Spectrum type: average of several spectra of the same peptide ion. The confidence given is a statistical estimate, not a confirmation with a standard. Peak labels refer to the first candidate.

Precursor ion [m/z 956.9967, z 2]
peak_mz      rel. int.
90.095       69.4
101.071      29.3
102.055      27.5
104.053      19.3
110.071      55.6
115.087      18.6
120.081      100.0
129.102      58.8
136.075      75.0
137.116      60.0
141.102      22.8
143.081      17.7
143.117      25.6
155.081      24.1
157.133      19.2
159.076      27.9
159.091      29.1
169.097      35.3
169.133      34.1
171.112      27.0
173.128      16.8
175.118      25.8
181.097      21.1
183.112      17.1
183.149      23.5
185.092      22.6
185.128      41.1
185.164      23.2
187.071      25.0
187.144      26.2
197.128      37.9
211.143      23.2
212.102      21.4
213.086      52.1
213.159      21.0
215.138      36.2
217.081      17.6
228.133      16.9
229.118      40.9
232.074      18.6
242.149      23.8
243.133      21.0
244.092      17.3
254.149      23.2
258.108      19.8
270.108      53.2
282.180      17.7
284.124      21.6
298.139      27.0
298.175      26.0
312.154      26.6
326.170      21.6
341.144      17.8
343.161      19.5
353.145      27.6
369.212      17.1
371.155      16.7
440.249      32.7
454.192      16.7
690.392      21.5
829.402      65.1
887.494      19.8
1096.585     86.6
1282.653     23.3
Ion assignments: 175.118 -> y1 +R; 887.494 -> y8; 213.086 -> b2 +PD; 326.170 -> b3 +L; 185.092 -> a2; 298.175 -> a3; 101.071 -> immonium Q; 102.055 -> immonium E
Matches:
1) PDLSEEELIQVADSLVR 90%
Mods: none; Formula: C82H137N21O31; Theoretical neutral mass: 1911.9789 Da; Share of listed intensity explained: 11%; Cleavages seen: 4 of 16; Taxon: Escherichia coli; Residues the ladder does not order: P1-D2, S4-I9, Q10-V16

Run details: Source species: Escherichia coli. Fragmentation: HCD.